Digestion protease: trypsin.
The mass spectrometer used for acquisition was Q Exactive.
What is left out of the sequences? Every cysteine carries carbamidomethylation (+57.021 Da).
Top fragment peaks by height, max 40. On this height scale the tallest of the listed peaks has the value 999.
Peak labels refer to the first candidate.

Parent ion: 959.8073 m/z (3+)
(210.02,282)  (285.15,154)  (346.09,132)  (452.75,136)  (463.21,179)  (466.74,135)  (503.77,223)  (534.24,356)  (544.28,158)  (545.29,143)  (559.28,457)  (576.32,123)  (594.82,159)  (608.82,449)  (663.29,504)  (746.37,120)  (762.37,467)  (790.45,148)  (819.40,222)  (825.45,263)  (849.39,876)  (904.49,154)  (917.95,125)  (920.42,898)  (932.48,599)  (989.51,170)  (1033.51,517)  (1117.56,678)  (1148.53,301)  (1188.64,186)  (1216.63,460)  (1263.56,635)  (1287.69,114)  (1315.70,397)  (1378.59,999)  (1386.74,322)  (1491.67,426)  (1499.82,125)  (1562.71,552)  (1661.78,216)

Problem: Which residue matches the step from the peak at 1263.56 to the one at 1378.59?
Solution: The peaks are 115.03 apart, matching aspartate (D) with residue mass 115.03.

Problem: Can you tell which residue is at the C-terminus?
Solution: That is arginine (R).

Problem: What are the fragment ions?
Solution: 463.21 is y3 +CQR, 534.24 is y4 +A, 663.29 is y5 +E, 849.39 is y7 +SV, 920.42 is y8 +A, 1033.51 is y9 +L, 1148.53 is y10 +D, 1263.56 is y11 +N[Deamidated], 1378.59 is y12 +D, 1491.67 is y13 +L, 1562.71 is y14 +A, 1661.78 is y15 +V, 819.40 is b7, 932.48 is b8 +I, 466.74 is b8^2, 989.51 is b9 +G, 1117.56 is b10 +Q, 559.28 is b10^2, 1216.63 is b11 +V, 608.82 is b11^2, 1315.70 is b12 +V, 1386.74 is b13 +A, 1499.82 is b14 +L, 904.49 is a8, 1188.64 is a11, 285.15 is internal GQV, 346.09 is internal DN[Deamidated]D

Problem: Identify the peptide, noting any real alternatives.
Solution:
1. YAREIEGIGQVVALDN[Deamidated]DLASVEACQR - 99%

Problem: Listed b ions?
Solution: b7, b8, b9, b10, b11, b12, b13 and b14.

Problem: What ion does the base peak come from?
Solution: The peak at m/z 1378.59 is assigned to y12, which represents the last 12 residues (DNDLASVEACQR), charge 1+.